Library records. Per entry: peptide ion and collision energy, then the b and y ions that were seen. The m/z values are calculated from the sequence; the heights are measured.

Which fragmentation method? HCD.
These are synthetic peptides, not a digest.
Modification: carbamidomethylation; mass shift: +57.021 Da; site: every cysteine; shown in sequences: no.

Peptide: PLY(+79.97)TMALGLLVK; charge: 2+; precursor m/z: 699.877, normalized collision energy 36
147.113(999) y1
211.144(539) b2
246.181(559) y2
454.174(609) b3
529.371(170) y5
555.221(180) b4
757.299(480) b6
927.405(729) b8
945.580(220) y9
1040.489(150) b9
1188.610(210) y10

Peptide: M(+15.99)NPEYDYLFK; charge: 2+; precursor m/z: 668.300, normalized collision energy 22
147.113(50) y1
262.086(999) b2
294.181(90) y2
359.138(20) b3
407.265(40) y3
488.181(40) b4
537.761(280) y8 2+
570.329(60) y4
594.782(20) y9 2+
685.356(60) y5
766.271(20) b6
848.419(70) y6
977.461(40) y7
1042.419(20) b8
1074.514(709) y8
1188.557(30) y9

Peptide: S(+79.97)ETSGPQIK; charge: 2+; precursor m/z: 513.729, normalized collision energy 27
147.113(669) y1
260.197(310) y2
297.048(190) b2
365.708(40) y7 2+
398.096(160) b3
485.308(310) y4
542.330(849) y5
629.362(999) y6
730.409(719) y7

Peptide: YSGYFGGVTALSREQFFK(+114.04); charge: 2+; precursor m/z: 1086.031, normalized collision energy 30
251.103(120) b2
261.156(689) y1
308.124(370) b3
408.224(679) y2
471.187(130) b4
555.293(230) y3
618.256(70) b5
675.277(30) b6
683.351(30) y4
720.386(40) y11 2+
732.299(70) b7
748.896(20) y12 2+
777.407(50) y13 2+
808.889(40) b15 2+
812.394(40) y5
831.367(90) b8
850.941(110) y14 2+
882.423(30) b16 2+
932.473(70) y15 2+
955.957(20) b17 2+
960.984(70) y16 2+
968.495(140) y6
1003.452(50) b10
1004.500(70) y17 2+
1055.527(559) y7
1168.611(400) y8
1239.648(470) y9
1340.696(999) y10
1359.669(50) b13
1439.764(170) y11
1488.712(40) b14
1496.786(290) y12
1553.807(689) y13
1616.770(130) b15
1700.875(300) y14
1763.839(130) b16
1910.907(100) b17